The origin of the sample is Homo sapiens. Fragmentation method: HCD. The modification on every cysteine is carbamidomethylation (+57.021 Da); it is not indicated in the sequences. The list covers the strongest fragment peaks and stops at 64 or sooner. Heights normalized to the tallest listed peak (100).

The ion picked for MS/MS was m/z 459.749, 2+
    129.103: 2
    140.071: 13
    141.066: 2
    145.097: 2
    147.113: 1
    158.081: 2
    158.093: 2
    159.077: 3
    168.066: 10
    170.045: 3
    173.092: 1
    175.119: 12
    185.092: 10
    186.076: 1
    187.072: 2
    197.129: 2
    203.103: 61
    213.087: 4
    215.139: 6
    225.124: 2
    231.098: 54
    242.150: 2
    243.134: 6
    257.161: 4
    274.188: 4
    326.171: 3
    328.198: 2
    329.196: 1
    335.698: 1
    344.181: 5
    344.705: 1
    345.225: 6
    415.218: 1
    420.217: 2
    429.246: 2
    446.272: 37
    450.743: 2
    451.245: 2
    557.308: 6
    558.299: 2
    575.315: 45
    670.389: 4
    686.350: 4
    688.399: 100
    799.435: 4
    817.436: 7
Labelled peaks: 145.10 (internal TA-28), 158.09 (y1-17), 173.09 (internal TA), 175.12 (y1), 203.10 (a2), 213.09 (b2-18), 215.14 (internal EL-28), 225.12 (internal EL-18), 231.10 (b2), 243.13 (internal EL), 257.16 (y2-17), 274.19 (y2), 326.17 (b3-18), 328.20 (y3-17), 335.70 (y6-18(2+)), 344.18 (b3), 344.71 (y6(2+)), 345.23 (y3), 415.22 (internal LETA), 429.25 (y4-17), 446.27 (y4), 450.74 (p-18(2+)), 557.31 (y5-18), 575.32 (y5), 670.39 (y6-18), 688.40 (y6), 799.44 (y7-18), 817.44 (y7)
Peptide candidates: {"TELETAVR": "confident, 99%"}
PTMs: none; Formula: C38H67N11O15; Intensity explained: 86%; Protein: Dynactin subunit 2 (DCTN2, Q13561); Position in protein: 232-239; Observed mass: 917.483 Da; Order not fixed by the main ion series: none